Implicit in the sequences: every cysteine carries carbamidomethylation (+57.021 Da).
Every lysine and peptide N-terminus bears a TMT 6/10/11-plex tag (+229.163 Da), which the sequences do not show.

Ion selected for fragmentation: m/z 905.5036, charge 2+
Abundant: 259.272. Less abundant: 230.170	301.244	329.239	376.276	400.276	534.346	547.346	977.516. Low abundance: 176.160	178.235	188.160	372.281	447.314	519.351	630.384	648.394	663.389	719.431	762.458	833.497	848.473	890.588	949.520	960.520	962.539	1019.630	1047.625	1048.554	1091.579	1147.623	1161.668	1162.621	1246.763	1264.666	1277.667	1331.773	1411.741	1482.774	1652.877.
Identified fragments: 230.170 is tag ion, 301.244 is a1, 329.239 is b1, 372.281 is a2, 376.276 is y1, 400.276 is b2, 447.314 is y2, 519.351 is a3, 534.346 is y3, 547.346 is b3, 630.384 is b4-H2O, 648.394 is b4, 663.389 is y4, 719.431 is b5, 762.458 is y5, 833.497 is y6, 848.473 is b6, 949.520 is a7, 962.539 is y7, 977.516 is b7, 1048.554 is b8, 1091.579 is y8, 1147.623 is b9, 1162.621 is y9
Peptide: VAFTAEEAVESAK
Est. probability: 0.99
Alternatives: n/a
Modified residues: only the fixed ones; Formula: C75[13C]8H134N16[15N]2O26; Monoisotopic mass: 1808.9926 Da; Matched intensity: 59%; Bond coverage: 12 of 12; From protein: Succinate--CoA ligase [ADP-forming] subunit beta (sucC, P80886); Taxon: Bacillus subtilis; Order not fixed by the main ion series: none

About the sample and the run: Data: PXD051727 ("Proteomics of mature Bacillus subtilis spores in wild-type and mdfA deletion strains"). Organism of origin: Bacillus subtilis PY79. Spores lysed in 8 M urea, reduced with TCEP, alkylated with chloroacetamide, digested with LysC and trypsin, C18 desalted, TMT10plex labelled, high-pH reversed-phase fractionated into 8 fractions; nano-UPLC C18 with Orbitrap Fusion Lumos HCD data-dependent acquisition. Conditions of this sample: strain: PY79; material: mature spores; extract: high pH reversed-phase peptide fraction; fraction: 3. Proteins were subjected to digestion with trypsin.